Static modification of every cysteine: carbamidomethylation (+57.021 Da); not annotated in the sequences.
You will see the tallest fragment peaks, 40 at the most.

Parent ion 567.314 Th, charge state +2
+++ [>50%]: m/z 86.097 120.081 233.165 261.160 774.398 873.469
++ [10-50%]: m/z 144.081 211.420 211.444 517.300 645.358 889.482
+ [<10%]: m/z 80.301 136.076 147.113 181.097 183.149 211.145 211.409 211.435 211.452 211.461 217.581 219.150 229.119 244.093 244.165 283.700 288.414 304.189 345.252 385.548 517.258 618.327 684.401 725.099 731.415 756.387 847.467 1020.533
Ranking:
- LFVEQGDVVK, probability 99%
Matched intensity: 70% | Bonds covered: 7 of 9 | Precursor neutral mass: 1132.613 Da | Residues whose order the peaks leave open: G6-D7
What each peak is: 147.113 = y_1 | 345.252 = y_3 | 517.300 = y_5 | 645.358 = y_6 | 774.398 = y_7 | 873.469 = y_8 | 1020.533 = y_9 | 261.160 = b_2 | 756.387 = y_7-H2O | 233.165 = a_2 | 229.119 = internal-VE | 86.097 = imm. L/I | 120.081 = imm. F

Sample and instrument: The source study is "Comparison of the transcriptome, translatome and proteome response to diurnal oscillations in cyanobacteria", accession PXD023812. The sample originates from Synechocystis sp. PCC 6803 substr. GT-I. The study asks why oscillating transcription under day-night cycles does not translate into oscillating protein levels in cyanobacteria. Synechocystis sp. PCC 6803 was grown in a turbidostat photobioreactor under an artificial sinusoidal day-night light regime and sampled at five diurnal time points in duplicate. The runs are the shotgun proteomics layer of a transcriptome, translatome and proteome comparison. Experimental condition: strain: PCC 6803 substrain GT-I; material: cells; medium: BG-11; setting: turbidostat photobioreactor, artificial day-night light regime, 7% CO2. Protease used: trypsin. Run on Q Exactive HF, fragmented with HCD.